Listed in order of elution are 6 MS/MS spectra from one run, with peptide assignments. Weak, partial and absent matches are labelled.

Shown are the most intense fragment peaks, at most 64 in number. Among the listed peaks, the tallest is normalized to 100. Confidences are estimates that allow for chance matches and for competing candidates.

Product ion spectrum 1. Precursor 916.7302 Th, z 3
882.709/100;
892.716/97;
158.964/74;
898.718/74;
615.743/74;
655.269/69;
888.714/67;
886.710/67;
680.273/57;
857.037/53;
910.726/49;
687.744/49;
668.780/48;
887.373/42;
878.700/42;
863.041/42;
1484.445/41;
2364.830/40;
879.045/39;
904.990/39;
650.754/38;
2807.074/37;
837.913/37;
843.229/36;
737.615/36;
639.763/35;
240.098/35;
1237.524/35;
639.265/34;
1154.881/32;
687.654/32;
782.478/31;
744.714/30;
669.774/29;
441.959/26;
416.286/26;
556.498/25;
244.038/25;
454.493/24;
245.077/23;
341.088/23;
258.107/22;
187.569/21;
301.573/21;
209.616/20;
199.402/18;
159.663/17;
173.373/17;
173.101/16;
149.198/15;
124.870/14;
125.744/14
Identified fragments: nothing assigned
Sequences that fit: none found

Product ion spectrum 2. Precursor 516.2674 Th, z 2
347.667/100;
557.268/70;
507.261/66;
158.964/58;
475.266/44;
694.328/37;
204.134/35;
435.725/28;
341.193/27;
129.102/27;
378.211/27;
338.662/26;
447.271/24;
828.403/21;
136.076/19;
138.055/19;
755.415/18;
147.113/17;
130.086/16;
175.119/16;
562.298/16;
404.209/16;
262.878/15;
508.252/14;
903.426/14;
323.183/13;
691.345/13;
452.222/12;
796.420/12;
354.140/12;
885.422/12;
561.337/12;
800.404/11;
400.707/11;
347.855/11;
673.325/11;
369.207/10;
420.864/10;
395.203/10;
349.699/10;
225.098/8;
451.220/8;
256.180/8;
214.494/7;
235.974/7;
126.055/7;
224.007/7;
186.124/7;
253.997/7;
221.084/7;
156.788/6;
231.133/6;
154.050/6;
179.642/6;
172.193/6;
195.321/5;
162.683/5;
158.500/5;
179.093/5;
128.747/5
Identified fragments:
| m/z | ion |
|---|---|
| 147.113 | y(1) +K |
| 204.134 | y(2) +G |
| 341.193 | y(3) +H |
| 557.268 | y(5) +SE |
| 694.328 | y(6) +H |
| 347.667 | y(6)^2+ |
| 404.209 | y(7)^2+ +I |
| 475.266 | b(4) |
| 562.298 | b(5) +S |
| 691.345 | b(6) +E |
| 828.403 | b(7) +H |
| 885.422 | b(8) +G |
| 129.102 | y(1)-H2O |
| 130.086 | y(1)-NH3 |
| 186.124 | y(2)-H2O |
| 323.183 | y(3)-H2O |
| 452.222 | y(4)-H2O |
| 338.662 | y(6)-H2O^2+ |
| 395.203 | y(7)-H2O^2+ |
| 673.325 | b(6)-H2O |
| 447.271 | a(4) |
| 800.404 | a(7) |
| 507.261 | precursor-H2O^2+ |
| 225.098 | internal HS |
| 354.140 | internal HSE |
Sequences that fit:
* [-17.0265]-QLIHSEHGK	secure

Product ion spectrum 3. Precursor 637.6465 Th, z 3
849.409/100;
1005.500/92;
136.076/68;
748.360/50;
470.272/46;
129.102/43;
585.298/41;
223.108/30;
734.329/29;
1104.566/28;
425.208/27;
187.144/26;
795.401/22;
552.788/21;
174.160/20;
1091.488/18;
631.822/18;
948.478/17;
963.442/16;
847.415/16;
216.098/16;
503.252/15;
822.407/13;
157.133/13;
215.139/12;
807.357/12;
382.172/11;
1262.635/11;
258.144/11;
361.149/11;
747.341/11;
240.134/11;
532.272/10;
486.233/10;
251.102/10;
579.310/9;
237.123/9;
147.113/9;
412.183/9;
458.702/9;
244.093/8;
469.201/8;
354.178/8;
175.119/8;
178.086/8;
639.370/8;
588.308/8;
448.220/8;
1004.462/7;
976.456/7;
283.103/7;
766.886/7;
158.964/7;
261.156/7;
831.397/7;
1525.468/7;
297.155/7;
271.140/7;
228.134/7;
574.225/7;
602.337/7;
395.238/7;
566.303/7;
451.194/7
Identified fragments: nothing assigned
Sequences that fit: no reliable match

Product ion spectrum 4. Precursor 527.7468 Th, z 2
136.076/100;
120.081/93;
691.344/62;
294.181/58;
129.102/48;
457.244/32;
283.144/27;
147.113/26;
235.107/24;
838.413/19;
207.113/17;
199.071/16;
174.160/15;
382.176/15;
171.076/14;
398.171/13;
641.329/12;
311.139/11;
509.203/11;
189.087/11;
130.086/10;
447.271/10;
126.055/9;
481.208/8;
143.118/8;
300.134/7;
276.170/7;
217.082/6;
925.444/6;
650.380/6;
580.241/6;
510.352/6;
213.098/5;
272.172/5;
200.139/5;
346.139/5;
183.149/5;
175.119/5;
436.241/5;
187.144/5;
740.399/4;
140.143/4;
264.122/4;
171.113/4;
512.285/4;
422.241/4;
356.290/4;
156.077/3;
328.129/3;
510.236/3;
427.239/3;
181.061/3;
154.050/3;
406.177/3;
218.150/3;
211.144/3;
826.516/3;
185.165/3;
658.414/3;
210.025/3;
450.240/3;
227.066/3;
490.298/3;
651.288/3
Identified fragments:
| m/z | ion |
|---|---|
| 147.113 | y(1) +K |
| 294.181 | y(2) +F |
| 457.244 | y(3) +Y |
| 691.344 | y(5) +YA |
| 838.413 | y(6) +F |
| 925.444 | y(7) +S |
| 217.082 | b(2) +ES |
| 129.102 | y(1)-H2O |
| 130.086 | y(1)-NH3 |
| 276.170 | y(2)-H2O |
| 199.071 | b(2)-H2O |
| 346.139 | b(3)-H2O |
| 509.203 | b(4)-H2O |
| 580.241 | b(5)-H2O |
| 189.087 | a(2) |
| 207.113 | internal SF-CO |
| 235.107 | internal SF |
| 283.144 | internal FY-CO |
| 311.139 | internal FY |
| 382.176 | internal FYA |
| 398.171 | internal SFY |
| 120.081 | imm. F |
| 136.076 | imm. Y |
Sequences that fit:
* ESFYAYFK	probable

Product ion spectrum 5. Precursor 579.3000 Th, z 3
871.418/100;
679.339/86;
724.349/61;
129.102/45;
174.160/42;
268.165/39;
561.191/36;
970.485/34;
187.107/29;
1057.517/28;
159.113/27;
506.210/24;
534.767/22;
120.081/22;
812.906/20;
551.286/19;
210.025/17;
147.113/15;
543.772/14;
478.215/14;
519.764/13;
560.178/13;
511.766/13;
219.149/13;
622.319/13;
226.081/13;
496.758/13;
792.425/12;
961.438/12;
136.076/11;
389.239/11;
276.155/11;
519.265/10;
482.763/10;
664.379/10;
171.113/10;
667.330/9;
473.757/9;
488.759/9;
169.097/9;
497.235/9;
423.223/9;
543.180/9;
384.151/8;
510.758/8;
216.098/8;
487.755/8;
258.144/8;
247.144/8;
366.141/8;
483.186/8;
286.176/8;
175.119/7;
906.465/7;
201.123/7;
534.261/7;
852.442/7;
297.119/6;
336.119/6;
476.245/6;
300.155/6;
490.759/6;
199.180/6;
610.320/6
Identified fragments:
| m/z | ion |
|---|---|
| 147.113 | y(1) +K |
| 276.155 | y(2) +E |
| 423.223 | y(3) +F |
| 551.286 | y(5) +GA |
| 622.319 | y(6) +A |
| 679.339 | y(7) +G |
| 792.425 | y(8) +I |
| 906.465 | y(9) +N |
| 129.102 | y(1)-H2O |
| 258.144 | y(2)-H2O |
| 476.245 | y(4)-H2O |
| 534.261 | y(5)-NH3 |
| 226.081 | b(2)-H2O |
| 297.119 | b(3)-H2O |
| 384.151 | b(4)-H2O |
| 497.235 | b(5)-H2O |
| 610.320 | b(6)-H2O |
| 216.098 | a(2) |
| 120.081 | imm. F |
Sequences that fit:
* ENASLLTTNIGAGAFEK	secure

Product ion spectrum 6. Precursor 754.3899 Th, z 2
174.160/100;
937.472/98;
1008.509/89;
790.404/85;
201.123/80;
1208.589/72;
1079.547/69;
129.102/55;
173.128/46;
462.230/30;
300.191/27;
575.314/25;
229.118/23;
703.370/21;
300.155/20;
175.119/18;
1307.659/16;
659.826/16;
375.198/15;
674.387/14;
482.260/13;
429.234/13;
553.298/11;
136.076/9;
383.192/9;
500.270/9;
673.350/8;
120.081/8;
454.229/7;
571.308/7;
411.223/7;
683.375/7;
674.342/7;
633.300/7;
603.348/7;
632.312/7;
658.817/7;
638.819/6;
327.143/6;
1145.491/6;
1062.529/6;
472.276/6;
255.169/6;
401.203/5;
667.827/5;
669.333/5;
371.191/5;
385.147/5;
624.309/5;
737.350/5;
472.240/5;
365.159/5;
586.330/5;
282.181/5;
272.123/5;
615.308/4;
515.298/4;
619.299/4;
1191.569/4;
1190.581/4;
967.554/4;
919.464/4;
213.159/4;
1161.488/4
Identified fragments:
| m/z | ion |
|---|---|
| 175.119 | y(1) +R |
| 375.198 | y(3) +AE |
| 462.230 | y(4) +S |
| 575.314 | y(5) +L |
| 703.370 | y(6) +Q |
| 790.404 | y(7) +S |
| 937.472 | y(8) +F |
| 1008.509 | y(9) +A |
| 1079.547 | y(10) +A |
| 1208.589 | y(11) +E |
| 1307.659 | y(12) +V |
| 201.123 | b(2) +SL |
| 300.191 | b(3) +V |
| 429.234 | b(4) +E |
| 500.270 | b(5) +A |
| 571.308 | b(6) +A |
| 919.464 | y(8)-H2O |
| 1062.529 | y(10)-NH3 |
| 1190.581 | y(11)-H2O |
| 1191.569 | y(11)-NH3 |
| 282.181 | b(3)-H2O |
| 411.223 | b(4)-H2O |
| 482.260 | b(5)-H2O |
| 553.298 | b(6)-H2O |
| 173.128 | a(2) |
| 472.276 | a(5) |
| 213.159 | internal LV |
| 229.118 | internal VE |
| 272.123 | internal EAA |
| 300.155 | internal VEA |
| 371.191 | internal VEAA |
| 401.203 | internal LSAE |
| 120.081 | imm. F |
Sequences that fit:
* SLVEAAFSQLSAER	secure

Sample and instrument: The peptides result from digestion with trypsin. Acquisition was done on Q Exactive HF.